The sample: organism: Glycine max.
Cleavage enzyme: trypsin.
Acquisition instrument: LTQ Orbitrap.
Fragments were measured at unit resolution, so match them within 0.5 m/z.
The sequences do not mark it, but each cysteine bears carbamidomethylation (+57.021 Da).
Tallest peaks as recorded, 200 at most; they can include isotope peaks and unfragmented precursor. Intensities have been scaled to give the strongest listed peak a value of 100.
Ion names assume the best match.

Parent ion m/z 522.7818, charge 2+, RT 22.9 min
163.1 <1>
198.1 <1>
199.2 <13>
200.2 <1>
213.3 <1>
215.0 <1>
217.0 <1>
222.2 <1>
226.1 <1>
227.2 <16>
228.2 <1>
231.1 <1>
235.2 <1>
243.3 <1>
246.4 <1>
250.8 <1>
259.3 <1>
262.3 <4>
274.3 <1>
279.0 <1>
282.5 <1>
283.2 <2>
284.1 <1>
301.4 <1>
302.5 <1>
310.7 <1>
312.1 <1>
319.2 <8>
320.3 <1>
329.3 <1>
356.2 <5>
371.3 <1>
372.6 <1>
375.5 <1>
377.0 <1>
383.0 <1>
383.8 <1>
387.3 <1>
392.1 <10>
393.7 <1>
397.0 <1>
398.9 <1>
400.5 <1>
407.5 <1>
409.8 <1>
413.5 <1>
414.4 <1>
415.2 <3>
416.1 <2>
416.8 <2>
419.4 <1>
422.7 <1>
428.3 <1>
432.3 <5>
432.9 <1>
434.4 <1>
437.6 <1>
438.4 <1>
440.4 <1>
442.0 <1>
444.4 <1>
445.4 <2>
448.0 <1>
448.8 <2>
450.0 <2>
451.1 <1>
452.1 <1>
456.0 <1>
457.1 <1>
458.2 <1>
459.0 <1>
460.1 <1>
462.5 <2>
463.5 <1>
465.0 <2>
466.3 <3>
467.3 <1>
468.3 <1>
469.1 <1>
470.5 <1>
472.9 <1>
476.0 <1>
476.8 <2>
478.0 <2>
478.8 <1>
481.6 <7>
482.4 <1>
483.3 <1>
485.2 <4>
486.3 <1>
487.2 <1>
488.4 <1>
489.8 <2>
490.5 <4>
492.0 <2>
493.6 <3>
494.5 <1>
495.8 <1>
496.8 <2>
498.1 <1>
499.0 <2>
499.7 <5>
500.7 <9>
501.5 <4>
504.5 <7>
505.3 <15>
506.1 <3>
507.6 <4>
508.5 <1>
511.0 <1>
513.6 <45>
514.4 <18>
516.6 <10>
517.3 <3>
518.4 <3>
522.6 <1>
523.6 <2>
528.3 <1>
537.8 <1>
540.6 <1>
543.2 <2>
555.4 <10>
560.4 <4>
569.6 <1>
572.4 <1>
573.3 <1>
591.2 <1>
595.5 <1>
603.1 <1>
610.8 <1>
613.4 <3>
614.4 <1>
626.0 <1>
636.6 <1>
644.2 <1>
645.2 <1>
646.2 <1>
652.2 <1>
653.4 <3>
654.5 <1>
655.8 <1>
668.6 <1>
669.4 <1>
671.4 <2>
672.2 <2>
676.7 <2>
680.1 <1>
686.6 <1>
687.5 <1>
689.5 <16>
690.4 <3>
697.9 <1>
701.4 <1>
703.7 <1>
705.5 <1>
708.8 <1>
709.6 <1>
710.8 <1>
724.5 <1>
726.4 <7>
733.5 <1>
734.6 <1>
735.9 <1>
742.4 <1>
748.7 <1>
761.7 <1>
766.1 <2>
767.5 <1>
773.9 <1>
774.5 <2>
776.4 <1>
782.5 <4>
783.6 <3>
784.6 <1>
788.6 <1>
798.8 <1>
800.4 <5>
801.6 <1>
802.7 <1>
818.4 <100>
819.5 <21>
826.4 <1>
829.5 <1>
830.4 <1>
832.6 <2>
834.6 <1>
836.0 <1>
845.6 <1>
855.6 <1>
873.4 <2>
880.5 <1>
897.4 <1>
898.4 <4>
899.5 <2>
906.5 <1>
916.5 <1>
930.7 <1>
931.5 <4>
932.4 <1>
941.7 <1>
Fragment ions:
* 262.3 = y2
* 319.2 = y3
* 432.3 = y4
* 560.4 = y5
* 689.5 = y6
* 818.4 = y7
* 931.5 = y8
* 466.3 = y8++
* 227.2 = b2
* 356.2 = b3
* 485.2 = b4
* 613.4 = b5
* 726.4 = b6
* 898.4 = b8
* 415.2 = y4-NH3
* 671.4 = y6-H2O
* 800.4 = y7-H2O
* 199.2 = a2
* 513.6 = parent-H2O++
* 486.3 = b4 isotope
* 614.4 = b5 isotope
* 690.4 = y6 isotope
* 801.6 = y7-H2O isotope
* 819.5 = y7 isotope
* 899.5 = b8 isotope
* 932.4 = y8 isotope
Best match: LLEEQLGDK
Reliability: 98%
Calculated mass: 1043.5499 Da | Precursor error: -0.8 ppm | Matched intensity: 51% | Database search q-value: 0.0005 | Precursor neutral mass: 1043.549 Da